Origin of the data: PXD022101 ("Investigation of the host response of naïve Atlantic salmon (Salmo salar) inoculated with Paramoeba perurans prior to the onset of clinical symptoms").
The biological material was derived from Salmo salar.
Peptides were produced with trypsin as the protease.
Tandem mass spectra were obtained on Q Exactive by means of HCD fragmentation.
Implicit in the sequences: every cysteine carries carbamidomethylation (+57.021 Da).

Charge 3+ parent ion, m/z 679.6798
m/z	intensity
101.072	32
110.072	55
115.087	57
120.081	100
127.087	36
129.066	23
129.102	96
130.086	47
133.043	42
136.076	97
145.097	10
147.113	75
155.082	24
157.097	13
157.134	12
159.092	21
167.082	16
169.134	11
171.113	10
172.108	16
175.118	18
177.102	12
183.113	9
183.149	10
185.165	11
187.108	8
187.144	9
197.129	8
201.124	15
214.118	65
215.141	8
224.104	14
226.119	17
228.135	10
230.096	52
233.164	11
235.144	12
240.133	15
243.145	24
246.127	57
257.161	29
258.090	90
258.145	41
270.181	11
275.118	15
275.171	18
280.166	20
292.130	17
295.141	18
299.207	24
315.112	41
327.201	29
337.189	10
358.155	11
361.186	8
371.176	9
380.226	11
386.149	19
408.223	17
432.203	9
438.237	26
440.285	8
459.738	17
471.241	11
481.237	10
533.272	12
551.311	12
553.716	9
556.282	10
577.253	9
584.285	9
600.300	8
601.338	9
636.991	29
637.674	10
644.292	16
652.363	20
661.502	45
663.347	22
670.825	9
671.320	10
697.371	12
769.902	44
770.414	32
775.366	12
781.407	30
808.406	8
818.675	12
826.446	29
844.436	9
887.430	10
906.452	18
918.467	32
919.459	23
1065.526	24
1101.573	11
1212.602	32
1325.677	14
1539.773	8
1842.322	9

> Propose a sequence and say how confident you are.
AGPCIGGVIFFHETLYQK (near certain, 99%)

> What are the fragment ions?
101.072 (a_2) | 110.072 (Imm-H) | 120.081 (Imm-F) | 129.066 (b_2) | 129.102 (y_1-H2O) | 130.086 (y_1-NH3) | 133.043 (Imm-C(cam)) | 136.076 (Imm-Y) | 147.113 (y_1) | 214.118 (internal-GGV) | 226.119 (b_3) | 228.135 (internal-IGG) | 257.161 (y_2-H2O) | 258.145 (y_2-NH3) | 270.181 (internal-GVI) | 275.171 (y_2) | 315.112 (internal-GPC) | 327.201 (internal-IGGV) | 358.155 (a_4) | 371.176 (internal-PCI) | 386.149 (b_4) | 432.203 (internal-FFH) | 438.237 (y_3) | 459.738 (y_7²⁺) | 481.237 (internal-HETL) | 533.272 (y_8²⁺) | 584.285 (internal-PCIGGV) | 636.991 (y_16³⁺) | 652.363 (y_5) | 663.347 (y_10²⁺) | 769.902 (y_13²⁺) | 781.407 (y_6) | 826.446 (y_14²⁺) | 906.452 (y_15²⁺) | 918.467 (y_7) | 1065.526 (y_8) | 1212.602 (y_9) | 1325.677 (y_10)